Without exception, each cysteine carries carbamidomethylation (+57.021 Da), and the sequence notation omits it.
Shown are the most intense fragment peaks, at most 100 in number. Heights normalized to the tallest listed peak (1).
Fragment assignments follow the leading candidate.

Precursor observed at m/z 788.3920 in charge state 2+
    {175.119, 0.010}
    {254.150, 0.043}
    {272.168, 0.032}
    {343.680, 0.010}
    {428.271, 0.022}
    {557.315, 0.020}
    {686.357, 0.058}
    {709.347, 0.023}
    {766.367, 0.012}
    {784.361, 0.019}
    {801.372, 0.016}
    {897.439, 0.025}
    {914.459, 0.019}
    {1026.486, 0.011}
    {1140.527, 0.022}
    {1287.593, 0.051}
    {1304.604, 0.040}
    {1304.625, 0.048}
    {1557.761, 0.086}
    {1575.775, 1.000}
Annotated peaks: y1 = 175.119; b3-18 = 254.150; y2 = 272.168; y3 = 428.271; y4 = 557.315; y5 = 686.357; y11(2+) = 709.347; y6-17 = 784.361; y6 = 801.372; y7-17 = 897.439; y7 = 914.459; y8-17 = 1026.486; y9-17 = 1140.527; b11-17 = 1287.593; b11 = 1304.604; y10 = 1304.625; prec = 1575.775
Top hit: GTIFNELDEERPR, probability 0.99
Chemical formula: C67H106N20O24; Theoretical neutral mass: 1574.7689 Da; Bonds covered: 9 of 12; Neutral mass: 1574.769 Da; Residues the ladder does not order: G1-T2, F4-E6

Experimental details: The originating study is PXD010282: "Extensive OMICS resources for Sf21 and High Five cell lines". The study's record names Spodoptera frugiperda and Trichoplusia ni. The sample: strain: High Five; material: cells; extract: tryptic peptides, high pH reversed-phase prefractionated; method: MaxQuant Andromeda peak list, HCD FTMS. The proteins underwent trypsin digestion. Fragment m/z values are singly charged equivalents where a charge could be assigned, and as recorded otherwise.